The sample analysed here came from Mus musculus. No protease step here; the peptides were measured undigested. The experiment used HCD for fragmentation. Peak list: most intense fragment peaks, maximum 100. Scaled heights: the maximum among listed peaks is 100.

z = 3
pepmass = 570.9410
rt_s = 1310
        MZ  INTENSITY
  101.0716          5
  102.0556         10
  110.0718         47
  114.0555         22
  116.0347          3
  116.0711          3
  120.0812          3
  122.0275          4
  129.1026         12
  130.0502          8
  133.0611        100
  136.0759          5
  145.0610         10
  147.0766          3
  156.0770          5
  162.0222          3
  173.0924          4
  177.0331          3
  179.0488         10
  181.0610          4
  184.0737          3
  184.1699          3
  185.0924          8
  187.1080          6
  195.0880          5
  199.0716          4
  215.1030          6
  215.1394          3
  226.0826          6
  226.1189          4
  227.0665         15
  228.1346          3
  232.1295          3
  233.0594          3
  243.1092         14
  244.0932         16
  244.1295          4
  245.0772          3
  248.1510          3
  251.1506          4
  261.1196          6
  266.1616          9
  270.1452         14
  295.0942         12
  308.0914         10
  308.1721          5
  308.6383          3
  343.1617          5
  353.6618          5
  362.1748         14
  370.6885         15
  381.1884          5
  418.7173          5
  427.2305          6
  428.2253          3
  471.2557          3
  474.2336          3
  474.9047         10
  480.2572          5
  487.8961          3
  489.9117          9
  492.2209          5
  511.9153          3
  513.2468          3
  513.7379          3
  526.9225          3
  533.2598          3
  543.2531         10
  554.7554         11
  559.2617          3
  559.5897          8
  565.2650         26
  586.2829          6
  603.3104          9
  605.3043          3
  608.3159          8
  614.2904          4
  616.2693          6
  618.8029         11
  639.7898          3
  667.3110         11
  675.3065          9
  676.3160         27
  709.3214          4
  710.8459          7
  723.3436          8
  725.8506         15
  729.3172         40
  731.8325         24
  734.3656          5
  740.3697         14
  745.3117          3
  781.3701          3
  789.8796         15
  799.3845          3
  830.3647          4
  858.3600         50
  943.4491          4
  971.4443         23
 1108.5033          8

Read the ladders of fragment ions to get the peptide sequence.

The neutral mass calculated from the precursor m/z 570.9410 and charge 3+ is 1709.801 Da.

y ions read from the C-terminal end; the starting point is water plus a proton (19.018):
y1 133.0611: +114.0433 = N
y2 261.1196: +128.0585 = Q
y ion 603.3104: +342.1908 = possibly R + W
y ion 740.3697: +137.0593 = H
End of the y ladder to MH+: 970.44 = a gap, left open

b ladder, read from the N-terminal end, beginning with a proton (1.007):
b1 114.0555: +113.0482 = A with the terminal +42.01
b2 185.0924: +71.0369 = A
b4 428.2253: +243.1329 = possibly D + K, or R + S
b5 543.2531: +115.0278 = D
b6 614.2904: +71.0373 = A
b7 729.3172: +115.0268 = D
b8 858.3600: +129.0428 = E
b9 971.4443: +113.0843 = L/I
b10 1108.5033: +137.0590 = H

Result: [+42.0106]-AA[243.1329]DADELH[342.1908]QN, incomplete where a mass is shown. Read L as L or I.

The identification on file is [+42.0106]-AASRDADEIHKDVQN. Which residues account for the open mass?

- SR: calculated 243.133, observed 243.1329
- KDV: calculated 342.190, observed 342.1908
The whole peptide comes to 1709.797 Da, against 1709.801 measured.

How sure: 0.99
Assignments: 101.0716 imm Q, 102.0556 imm E, 110.0718 imm H, 114.0555 b1, 116.0347 y1-NH3, 133.0611 y1, 185.0924 b2, 187.1080 internal DV-CO, 215.1030 internal DV, 227.0665 internal DE-H2O, 228.1346 internal VQ, 243.1092 y2-H2O, 244.0932 y2-NH3, 244.1295 a3, 245.0772 internal DE, 251.1506 internal IH, 261.1196 y2, 266.1616 internal HK, 343.1617 y3-NH3, 362.1748 y6-NH3++, 370.6885 y6++, 381.1884 internal HKD, 418.7173 y7-NH3++, 427.2305 y7++, 428.2253 b4, 471.2557 internal KDVQ, 480.2572 internal HKDV, 533.2598 y14+++, 543.2531 b5, 554.7554 b10++, 565.2650 prec-NH3+++, 586.2829 y5-NH3, 603.3104 y5, 614.2904 b6, 618.8029 b11++, 667.3110 b12-H2O++, 676.3160 b12++, 723.3436 y6-NH3, 725.8506 b13++, 729.3172 b7, 740.3697 y6, 781.3701 b14-NH3++, 789.8796 b14++, 799.3845 y14++, 830.3647 a8, 858.3600 b8, 943.4491 a9, 971.4443 b9, 1108.5033 b10